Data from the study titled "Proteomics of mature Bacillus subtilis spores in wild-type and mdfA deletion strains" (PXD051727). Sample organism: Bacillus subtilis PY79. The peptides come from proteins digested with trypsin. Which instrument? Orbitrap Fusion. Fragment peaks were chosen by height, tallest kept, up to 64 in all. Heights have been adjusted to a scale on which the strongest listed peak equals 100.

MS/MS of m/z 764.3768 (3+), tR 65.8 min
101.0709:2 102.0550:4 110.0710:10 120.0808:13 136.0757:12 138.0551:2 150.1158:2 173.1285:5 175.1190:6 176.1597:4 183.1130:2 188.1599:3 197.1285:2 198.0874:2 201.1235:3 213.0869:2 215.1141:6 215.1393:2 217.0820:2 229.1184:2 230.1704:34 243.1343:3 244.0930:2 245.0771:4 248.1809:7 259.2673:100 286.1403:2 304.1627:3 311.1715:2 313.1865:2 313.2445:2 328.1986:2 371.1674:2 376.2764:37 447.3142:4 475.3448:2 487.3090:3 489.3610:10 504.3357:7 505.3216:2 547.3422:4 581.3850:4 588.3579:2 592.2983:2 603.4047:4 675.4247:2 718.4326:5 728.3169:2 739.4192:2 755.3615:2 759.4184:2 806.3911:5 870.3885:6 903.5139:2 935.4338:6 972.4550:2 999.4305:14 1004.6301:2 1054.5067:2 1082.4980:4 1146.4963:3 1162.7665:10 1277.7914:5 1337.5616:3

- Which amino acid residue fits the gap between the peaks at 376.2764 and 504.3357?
  Observed 128.0593, residue mass 128.0586, matched to glutamine (Q).

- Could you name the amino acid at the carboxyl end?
  The residue is lysine (K).

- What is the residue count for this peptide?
  15 residues.

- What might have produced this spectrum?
  (+229.16)-QM(+15.99)SYDEFLENADVQK(+229.16) - 0.99

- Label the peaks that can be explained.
  101.0709 [immonium Q]; 102.0550 [immonium E]; 120.0808 [immonium F]; 136.0757 [immonium Y]; 230.1704 [tag ion]; 286.1403 [int. ADV]; 376.2764 [y1]; 487.3090 [y2-NH3]; 504.3357 [y2]; 592.2983 [b3]; 603.4047 [y3]; 718.4326 [y4]; 755.3615 [b4]; 806.3911 [b5-CH4SO]; 870.3885 [b5]; 903.5139 [y6]; 935.4338 [b6-CH4SO]; 999.4305 [b6]; 1082.4980 [b7-CH4SO]; 1146.4963 [b7]

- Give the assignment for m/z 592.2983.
  That's b3 at m/z 592.2983, in other words the first 3 residues (QMS), charge 1+.

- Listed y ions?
  y1, y2, y3, y4 and y6.